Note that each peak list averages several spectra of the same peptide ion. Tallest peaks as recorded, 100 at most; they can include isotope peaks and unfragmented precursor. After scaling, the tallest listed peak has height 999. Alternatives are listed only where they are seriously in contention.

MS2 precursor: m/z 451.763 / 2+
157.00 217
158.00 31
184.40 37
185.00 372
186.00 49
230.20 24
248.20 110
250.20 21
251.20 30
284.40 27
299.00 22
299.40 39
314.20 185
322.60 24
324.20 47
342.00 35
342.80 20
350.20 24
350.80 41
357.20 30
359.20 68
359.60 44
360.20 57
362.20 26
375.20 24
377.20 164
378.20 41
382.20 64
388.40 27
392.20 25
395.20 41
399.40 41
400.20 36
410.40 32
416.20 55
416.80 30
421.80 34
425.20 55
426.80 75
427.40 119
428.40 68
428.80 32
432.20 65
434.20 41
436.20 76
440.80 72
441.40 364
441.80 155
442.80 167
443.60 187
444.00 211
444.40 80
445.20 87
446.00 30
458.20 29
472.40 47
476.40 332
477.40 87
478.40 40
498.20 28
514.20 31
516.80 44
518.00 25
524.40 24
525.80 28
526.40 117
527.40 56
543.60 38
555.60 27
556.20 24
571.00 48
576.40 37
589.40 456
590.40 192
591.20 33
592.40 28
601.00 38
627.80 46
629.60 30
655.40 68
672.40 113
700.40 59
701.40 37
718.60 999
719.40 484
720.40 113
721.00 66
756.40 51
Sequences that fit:
1. ALEIVETK: near certain, 99%
PTMs: none
Calculated monoisotopic mass: 901.5120 Da
Bonds covered: 6 of 7
Matched peaks: 248.20 y2, 377.20 y3, 476.40 y4, 589.40 y5, 718.60 y6, 185.00 b2, 314.20 b3, 427.40 b4, 526.40 b5, 655.40 b6, 756.40 b7, 157.00 a2, 442.80 prec-H2O^2, 443.60 prec-NH3^2, 378.20 y3 iso1, 477.40 y4 iso1, 590.40 y5 iso1, 719.40 y6 iso1

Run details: In terms of species, the sample is from Danio rerio. Precursors were fragmented using CID. Fragment m/z values are accurate only to about 0.5.